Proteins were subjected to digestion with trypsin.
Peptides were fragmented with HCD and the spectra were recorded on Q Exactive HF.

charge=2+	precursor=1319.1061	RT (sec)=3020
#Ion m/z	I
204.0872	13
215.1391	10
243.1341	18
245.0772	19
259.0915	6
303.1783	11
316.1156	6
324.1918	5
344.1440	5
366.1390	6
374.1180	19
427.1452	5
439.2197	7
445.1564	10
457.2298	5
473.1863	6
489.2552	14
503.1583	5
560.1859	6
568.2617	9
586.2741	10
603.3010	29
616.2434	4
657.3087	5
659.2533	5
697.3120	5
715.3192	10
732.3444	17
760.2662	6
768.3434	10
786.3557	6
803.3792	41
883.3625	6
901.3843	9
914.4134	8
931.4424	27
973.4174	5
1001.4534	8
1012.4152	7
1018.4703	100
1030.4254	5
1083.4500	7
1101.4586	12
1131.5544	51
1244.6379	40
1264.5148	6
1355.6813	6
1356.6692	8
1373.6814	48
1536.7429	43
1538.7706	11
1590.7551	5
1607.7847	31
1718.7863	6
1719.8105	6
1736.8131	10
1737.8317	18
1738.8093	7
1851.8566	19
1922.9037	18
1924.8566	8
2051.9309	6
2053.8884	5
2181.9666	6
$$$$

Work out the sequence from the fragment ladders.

Precursor: m/z 1319.1061; charge: 2+; neutral mass: 2636.198 Da.

Here is the y series, read from the C-terminus and starting from water plus a proton (19.018):
y2 303.1783: +284.1605 = a gap that may be Q + R (this step gives no order)
y3 489.2552: +186.0769 = W
y4 603.3010: +114.0458 = N
y5 732.3444: +129.0434 = E
y6 803.3792: +71.0348 = A
y7 931.4424: +128.0632 = Q
y8 1018.4703: +87.0279 = S
y9 1131.5544: +113.0841 = L/I
y10 1244.6379: +113.0835 = L/I
y11 1373.6814: +129.0435 = E
y12 1536.7429: +163.0615 = Y
y13 1607.7847: +71.0418 = A
y14 1736.8131: +129.0284 = E
y15 1851.8566: +115.0435 = D
y16 1922.9037: +71.0471 = A
y17 2051.9309: +129.0272 = E
Spacing between the final y ion and MH+: 585.27 = a gap, left open

b ladder from the N-terminus, baseline proton = 1.007:
b2 243.1341: +242.1268 = a gap that may be E + L/I, or K + N (this step gives no order)
b4 457.2298: +214.0957 = a gap that may be D + V (this step gives no order)
b5 586.2741: +129.0443 = E
b6 715.3192: +129.0451 = E
b7 786.3557: +71.0365 = A
b8 901.3843: +115.0286 = D
b9 1030.4254: +129.0411 = E
b10 1101.4586: +71.0332 = A
b11 1264.5148: +163.0562 = Y

Sequence with mass gaps: [gap 242.1268][gap 214.0957]EEADEAYELLSQAENW[gap 284.1605]. L stands for leucine or isoleucine, which have the same mass.

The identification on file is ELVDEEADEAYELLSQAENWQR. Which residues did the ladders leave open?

- EL: calculated 242.127, observed 242.1268
- VD: calculated 214.095, observed 214.0957
- QR: calculated 284.160, observed 284.1605
Calculated mass 2636.188 Da; observed 2636.198 Da.

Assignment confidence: 0.99
What each peak is: 215.1391 [a2+] | 243.1341 [b2+] | 245.0772 [int. DE] | 259.0915 [int. EE] | 303.1783 [y2+] | 316.1156 [int. EAD] | 324.1918 [b3-H2O+] | 344.1440 [int. VDE] | 374.1180 [int. DEE] | 439.2197 [b4-H2O+] | 445.1564 [int. DEEA] | 457.2298 [b4+] | 473.1863 [int. VDEE] | 489.2552 [y3+] | 568.2617 [b5-H2O+] | 586.2741 [b5+] | 603.3010 [y4+] | 697.3120 [b6-H2O+] | 715.3192 [b6+] | 732.3444 [y5+] | 768.3434 [b7-H2O+] | 786.3557 [b7+] | 803.3792 [y6+] | 883.3625 [b8-H2O+] | 901.3843 [b8+] | 914.4134 [y7-NH3+] | 931.4424 [y7+] | 1001.4534 [y8-NH3+] | 1012.4152 [b9-H2O+] | 1018.4703 [y8+] | 1030.4254 [b9+] | 1083.4500 [b10-H2O+] | 1101.4586 [b10+] | 1131.5544 [y9+] | 1244.6379 [y10+] | 1264.5148 [b11+] | 1355.6813 [y11-H2O+] | 1356.6692 [y11-NH3+] | 1373.6814 [y11+] | 1536.7429 [y12+] | 1590.7551 [y13-NH3+] | 1607.7847 [y13+] | 1719.8105 [y14-NH3+] | 1736.8131 [y14+] | 1851.8566 [y15+] | 1922.9037 [y16+] | 2051.9309 [y17+]